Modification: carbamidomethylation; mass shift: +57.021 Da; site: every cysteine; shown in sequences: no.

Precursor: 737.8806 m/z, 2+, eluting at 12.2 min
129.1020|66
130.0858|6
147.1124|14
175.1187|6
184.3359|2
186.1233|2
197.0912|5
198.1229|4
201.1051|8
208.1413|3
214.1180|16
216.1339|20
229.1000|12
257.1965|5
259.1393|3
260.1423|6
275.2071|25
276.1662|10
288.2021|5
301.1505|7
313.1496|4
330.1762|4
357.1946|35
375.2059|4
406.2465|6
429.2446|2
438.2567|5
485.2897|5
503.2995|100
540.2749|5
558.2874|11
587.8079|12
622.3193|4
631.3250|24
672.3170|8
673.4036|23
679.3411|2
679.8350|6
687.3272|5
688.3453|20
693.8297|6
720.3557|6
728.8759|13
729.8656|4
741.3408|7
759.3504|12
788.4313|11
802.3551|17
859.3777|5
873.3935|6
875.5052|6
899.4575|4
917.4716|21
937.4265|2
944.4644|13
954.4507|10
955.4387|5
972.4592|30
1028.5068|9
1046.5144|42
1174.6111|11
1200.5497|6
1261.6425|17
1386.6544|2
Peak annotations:
ion	m/z
y1-H2O	129.10
y1-NH3	130.09
y1	147.11
a2	186.12
b2-NH3	197.09
int(SK-H2O)	198.12
int(PM-CO)	201.11
b2	214.12
int(SK)	216.13
int(PM)	229.10
y2-H2O	257.20
int(MK)	260.14
y2	275.21
b3	301.15
int(NSK)	330.18
int(PMK)	357.19
y3	406.25
b4	429.24
y4-H2O	485.29
y4	503.30
b5-H2O	540.27
b5	558.29
y10++	587.81
y11-H2O++	622.32
y11++	631.33
y6	673.40
y12-H2O++	679.34
y12-NH3++	679.84
b6	687.33
y12++	688.35
precursor-H2O++	728.88
y7	788.43
b7	802.36
b8	859.38
y8-H2O	899.46
y8	917.47
a9	944.46
b9-H2O	954.45
b9-NH3	955.44
b9	972.46
y9-H2O	1028.51
y9	1046.51
y10	1174.61
b11	1200.55
y11	1261.64
Putative IDs:
* VNSKEEN[Deamidated]GIPMKK, 0.99
Calculated mass: 1473.7497 Da; Error: -2.1 ppm; Bonds covered: 12 of 12; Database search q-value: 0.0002; Protein: Inorganic pyrophosphatase 2, mitochondrial (PPA2, Q9H2U2); Observed mass: 1473.747 Da; Stretches of unproven order: none

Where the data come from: Organism: Homo sapiens. The sample: material: right atrium biopsy; clinical group: mitral valve regurgitation; fraction: 12. Cleavage enzyme: trypsin. Instrument: Q Exactive; fragmentation: HCD.